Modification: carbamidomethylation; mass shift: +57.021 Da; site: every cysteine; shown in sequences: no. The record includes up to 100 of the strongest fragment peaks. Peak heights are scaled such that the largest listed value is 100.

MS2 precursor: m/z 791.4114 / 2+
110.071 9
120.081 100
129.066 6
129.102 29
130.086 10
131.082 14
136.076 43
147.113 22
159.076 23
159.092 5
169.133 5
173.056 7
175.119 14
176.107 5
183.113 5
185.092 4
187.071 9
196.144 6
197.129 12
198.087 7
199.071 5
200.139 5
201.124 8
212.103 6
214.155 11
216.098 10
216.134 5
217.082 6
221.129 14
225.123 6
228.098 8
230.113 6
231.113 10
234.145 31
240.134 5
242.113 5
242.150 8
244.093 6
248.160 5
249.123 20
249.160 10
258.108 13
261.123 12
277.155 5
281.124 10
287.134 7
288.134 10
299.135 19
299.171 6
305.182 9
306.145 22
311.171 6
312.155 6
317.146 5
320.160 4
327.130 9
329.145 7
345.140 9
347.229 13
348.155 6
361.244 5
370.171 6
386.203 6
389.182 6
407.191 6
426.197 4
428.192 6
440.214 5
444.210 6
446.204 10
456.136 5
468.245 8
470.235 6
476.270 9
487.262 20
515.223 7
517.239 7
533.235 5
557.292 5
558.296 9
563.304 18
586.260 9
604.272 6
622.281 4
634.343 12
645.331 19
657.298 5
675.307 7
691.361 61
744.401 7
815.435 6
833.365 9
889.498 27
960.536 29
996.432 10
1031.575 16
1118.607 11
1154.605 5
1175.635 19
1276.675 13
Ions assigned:
y1: 147.113
y6: 634.343
y7: 691.361
y9: 889.498
y10: 960.536
y11: 1031.575
y12: 1118.607
y13: 1175.635
y14: 1276.675
b2: 159.076
b3: 306.145
b4: 407.191
b7: 622.281
y1-H2O: 129.102
y1-NH3: 130.086
b3-H2O: 288.134
b4-H2O: 389.182
b5-H2O: 446.204
b6-H2O: 533.235
b7-H2O: 604.272
b8-H2O: 675.307
a2: 131.082
int GSA-H2O: 198.087
int SAA-H2O: 212.103
int GSA: 216.098
int SAA: 230.113
int AAV: 242.150
int GSAA: 287.134
int TGSA: 317.146
int AFT: 320.160
Imm-F: 120.081
Possible peptides: {"SAFTGSAAVVGSSE[Methyl]IGK": "65%"}

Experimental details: Peptides were produced with trypsin as the protease. The instrument in this experiment was Q Exactive; ions were fragmented by HCD.